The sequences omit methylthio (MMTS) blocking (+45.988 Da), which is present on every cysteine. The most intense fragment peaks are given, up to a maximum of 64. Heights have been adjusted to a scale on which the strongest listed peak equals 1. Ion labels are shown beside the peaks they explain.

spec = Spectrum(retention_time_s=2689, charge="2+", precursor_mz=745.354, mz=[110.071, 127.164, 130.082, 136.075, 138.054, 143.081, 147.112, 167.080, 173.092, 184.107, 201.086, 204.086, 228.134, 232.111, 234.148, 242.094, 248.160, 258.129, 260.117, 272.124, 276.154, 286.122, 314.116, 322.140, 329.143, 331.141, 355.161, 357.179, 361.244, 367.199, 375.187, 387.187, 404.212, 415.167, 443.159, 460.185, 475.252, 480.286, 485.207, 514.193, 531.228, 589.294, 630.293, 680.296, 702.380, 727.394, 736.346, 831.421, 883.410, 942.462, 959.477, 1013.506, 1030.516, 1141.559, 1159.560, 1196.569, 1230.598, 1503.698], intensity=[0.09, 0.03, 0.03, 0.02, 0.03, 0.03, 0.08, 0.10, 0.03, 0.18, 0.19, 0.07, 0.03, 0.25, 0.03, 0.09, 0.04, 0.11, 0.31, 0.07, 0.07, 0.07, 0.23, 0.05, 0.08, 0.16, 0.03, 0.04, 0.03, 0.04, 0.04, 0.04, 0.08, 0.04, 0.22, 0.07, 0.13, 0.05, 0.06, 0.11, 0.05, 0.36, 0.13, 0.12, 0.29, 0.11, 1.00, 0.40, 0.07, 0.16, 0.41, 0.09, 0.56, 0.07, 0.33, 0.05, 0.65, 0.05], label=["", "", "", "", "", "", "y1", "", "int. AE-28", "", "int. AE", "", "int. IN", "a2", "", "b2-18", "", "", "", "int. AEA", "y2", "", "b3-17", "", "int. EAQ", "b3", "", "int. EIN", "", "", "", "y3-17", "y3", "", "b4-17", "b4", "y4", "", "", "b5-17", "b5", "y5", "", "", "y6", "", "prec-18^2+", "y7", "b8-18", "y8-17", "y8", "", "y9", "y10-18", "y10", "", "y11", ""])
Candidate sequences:
1) QMAEAQEINAQEK - 99%
Modified residues: none | Matched intensity: 76% | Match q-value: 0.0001 | Protein: Uncharacterized protein (POCTA_138.1.T0670302, A0A8S1VMF5) | Measured neutral mass: 1488.693 Da

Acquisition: Proteins were subjected to digestion with trypsin. MS/MS acquired on LTQ Orbitrap Elite.